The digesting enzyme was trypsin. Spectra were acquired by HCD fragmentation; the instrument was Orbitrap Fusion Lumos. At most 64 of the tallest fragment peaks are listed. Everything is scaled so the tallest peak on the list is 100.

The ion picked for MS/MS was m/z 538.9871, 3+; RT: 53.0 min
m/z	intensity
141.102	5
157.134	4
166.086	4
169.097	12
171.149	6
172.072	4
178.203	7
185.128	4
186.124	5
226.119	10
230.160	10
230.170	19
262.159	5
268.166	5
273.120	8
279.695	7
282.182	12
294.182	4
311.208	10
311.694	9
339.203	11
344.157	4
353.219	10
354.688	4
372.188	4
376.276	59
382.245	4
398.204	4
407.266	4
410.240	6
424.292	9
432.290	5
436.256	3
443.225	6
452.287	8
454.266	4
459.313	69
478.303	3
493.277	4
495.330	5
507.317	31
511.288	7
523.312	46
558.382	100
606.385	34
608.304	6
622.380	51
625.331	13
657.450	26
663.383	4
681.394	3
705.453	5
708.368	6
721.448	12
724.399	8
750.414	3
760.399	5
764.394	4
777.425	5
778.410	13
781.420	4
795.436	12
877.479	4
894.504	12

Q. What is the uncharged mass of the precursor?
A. First m/z − 1.00728, then × 3: 1613.939 Da.

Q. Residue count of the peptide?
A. The peptide is 14 residues long.

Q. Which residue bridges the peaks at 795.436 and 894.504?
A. The distance between the peaks is 99.068, which fits the residue mass of valine (V), 99.068.

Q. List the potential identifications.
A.
1. LGPALATGNVVVM(ox)K(tmt), confident, 99%

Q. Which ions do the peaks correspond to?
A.
226.119,internal GPA
230.160,y2-CH4SO^2
230.170,intact tag
262.159,y2^2
268.166,b3
273.120,internal TGN
279.695,y3-CH4SO^2
282.182,internal PAL
311.208,a4
311.694,y3^2
339.203,b4
344.157,internal ATGN
353.219,internal PALA
372.188,internal TGNV
376.276,y1
424.292,a5
452.287,b5
454.266,internal PALAT
459.313,y2-CH4SO
511.288,internal PALATG
523.312,y2
558.382,y3-CH4SO
622.380,y3
657.450,y4-CH4SO
663.383,b8-H2O
681.394,b8
721.448,y4
777.425,b9-H2O
778.410,b9-NH3
795.436,b9
877.479,b10-NH3
894.504,b10

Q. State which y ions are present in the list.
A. y1, y2, y3 and y4.

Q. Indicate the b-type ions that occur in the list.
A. b3, b4, b5, b8, b9 and b10.

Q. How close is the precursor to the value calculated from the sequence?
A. Calc. m/z 538.9865, error +1.1 ppm.

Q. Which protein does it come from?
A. Aldehyde dehydrogenase, mitochondrial (Aldh2, P47738), residues 198 to 211.